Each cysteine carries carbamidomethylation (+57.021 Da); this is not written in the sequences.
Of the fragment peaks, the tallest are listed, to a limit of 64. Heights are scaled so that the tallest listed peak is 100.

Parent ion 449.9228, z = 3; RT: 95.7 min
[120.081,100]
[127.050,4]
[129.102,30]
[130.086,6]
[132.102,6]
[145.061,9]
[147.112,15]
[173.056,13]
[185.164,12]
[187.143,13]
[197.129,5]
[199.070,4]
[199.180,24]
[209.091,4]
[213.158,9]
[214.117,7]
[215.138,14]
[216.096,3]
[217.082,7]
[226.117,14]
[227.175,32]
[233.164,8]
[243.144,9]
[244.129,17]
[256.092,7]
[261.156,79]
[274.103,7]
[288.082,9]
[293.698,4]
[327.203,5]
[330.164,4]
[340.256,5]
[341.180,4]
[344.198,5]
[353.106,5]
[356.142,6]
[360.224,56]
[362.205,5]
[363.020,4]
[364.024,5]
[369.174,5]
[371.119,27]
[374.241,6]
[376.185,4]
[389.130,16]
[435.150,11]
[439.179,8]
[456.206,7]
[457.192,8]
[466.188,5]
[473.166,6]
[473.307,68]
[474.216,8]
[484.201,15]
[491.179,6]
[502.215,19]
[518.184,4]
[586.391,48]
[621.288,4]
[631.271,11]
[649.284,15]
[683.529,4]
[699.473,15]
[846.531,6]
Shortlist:
* DGDTLFLILVNK, 0.99
PTMs: none | Chemical formula: C62H102N14O19 | Theoretical neutral mass: 1346.7446 Da | Mass error: +1.5 ppm | Backbone bonds with an ion: 10 of 11 | Protein: UspA domain-containing protein (AXG93_2619s1040, A0A176VP92) | Location: 30-41 | Taxon: Marchantia polymorpha | Observed mass: 1346.747 Da | Order taken from the database: D1-G2
Annotated peaks: imm. F 120.08; y1-H2O 129.10; y1-NH3 130.09; a2 145.06; y1 147.11; b2 173.06; int. LV-CO 185.16; int. TL-CO 187.14; int. TL-H2O 197.13; int. DT-H2O 199.07; int. LI-CO 199.18; int. LV 213.16; int. VN 214.12; int. TL 215.14; int. DT 217.08; int. LI 227.18; y2-H2O 243.14; y2-NH3 244.13; int. GDT-H2O 256.09; y2 261.16; int. GDT 274.10; b3 288.08; y5²⁺ 293.70; int. LVN 327.20; int. DTL 330.16; int. LIL 340.26; int. TLF-H2O 344.20; y3 360.22; int. TLF 362.21; b4-H2O 371.12; int. LFL 374.24; b4 389.13; y4 473.31; a5 474.22; b5-H2O 484.20; b5 502.22; y5 586.39; a6 621.29; b6-H2O 631.27; b6 649.28; y6 699.47

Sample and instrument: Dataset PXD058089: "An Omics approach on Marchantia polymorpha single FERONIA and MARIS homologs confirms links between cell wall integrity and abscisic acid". The analysed material came from Marchantia polymorpha. Sample details: run type: fraction series; material: thallus with rhizoids; pooled conditions: Tak-1, Tak-2, Mpfer-1, Mpmri-1; extract: strong cation exchange fractionation; fraction: SCX fraction 7. Digestion: trypsin. Peptides were fragmented with HCD and the spectra were recorded on Q Exactive Plus.